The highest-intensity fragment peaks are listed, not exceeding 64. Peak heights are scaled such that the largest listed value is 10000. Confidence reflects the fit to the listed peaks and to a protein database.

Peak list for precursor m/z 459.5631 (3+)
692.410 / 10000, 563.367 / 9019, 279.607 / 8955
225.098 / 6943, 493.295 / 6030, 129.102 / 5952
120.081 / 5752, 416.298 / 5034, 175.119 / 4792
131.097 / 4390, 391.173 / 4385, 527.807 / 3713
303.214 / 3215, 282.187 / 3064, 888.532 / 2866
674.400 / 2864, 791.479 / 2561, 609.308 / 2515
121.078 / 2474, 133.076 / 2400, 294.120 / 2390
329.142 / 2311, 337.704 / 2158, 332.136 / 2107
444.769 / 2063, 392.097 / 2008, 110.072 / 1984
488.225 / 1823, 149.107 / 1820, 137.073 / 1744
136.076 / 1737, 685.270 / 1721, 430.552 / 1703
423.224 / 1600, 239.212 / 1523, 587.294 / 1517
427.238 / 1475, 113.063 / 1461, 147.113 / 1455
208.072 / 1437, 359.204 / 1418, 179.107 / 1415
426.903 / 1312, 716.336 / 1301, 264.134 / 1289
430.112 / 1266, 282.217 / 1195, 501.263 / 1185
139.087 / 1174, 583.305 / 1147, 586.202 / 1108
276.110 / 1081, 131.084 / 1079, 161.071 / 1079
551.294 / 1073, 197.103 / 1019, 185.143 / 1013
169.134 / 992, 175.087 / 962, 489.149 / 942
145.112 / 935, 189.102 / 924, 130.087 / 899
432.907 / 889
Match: SHS[Phospho]PPVEFIKR
Conf.: confident, 99%
Modified residues: phosphorylation on S3
Calculated monoisotopic mass: 1375.6650 Da
Mass error: +1.8 ppm
Bonds covered: 10 of 10
Protein: Serine/threonine-protein kinase ATG1b (ATG1B, F4JBP3)
Residues the ladder does not order: none
Identified fragments:
110.072: imm. H
120.081: imm. F
175.119: y1
197.103: a2
225.098: b2
282.187: y4(2+)
294.120: b3-H3PO4
303.214: y2
337.704: y5-H2O(2+)
391.173: b4-H3PO4
392.097: b3
416.298: y3
423.224: internal-PPVE
426.903: precursor-H3PO4(3+)
427.238: precursor-H3PO4(3+) isotope
430.552: y10(3+)
444.769: y7(2+)
488.225: b5-H3PO4
489.149: b4
493.295: y8(2+)
527.807: y9-H3PO4(2+)
563.367: y4
586.202: b5
587.294: b6-H3PO4
674.400: y5-H2O
685.270: b6
692.410: y5
716.336: b7-H3PO4
791.479: y6
888.532: y7

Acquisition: Sampled organism(s): Arabidopsis thaliana. Sample conditions: material: aerial parts; treatment: wind 4 m/s for 5 min; genotype: MKK1-TurboID transgenic. Acquisition was done on Orbitrap Fusion Lumos.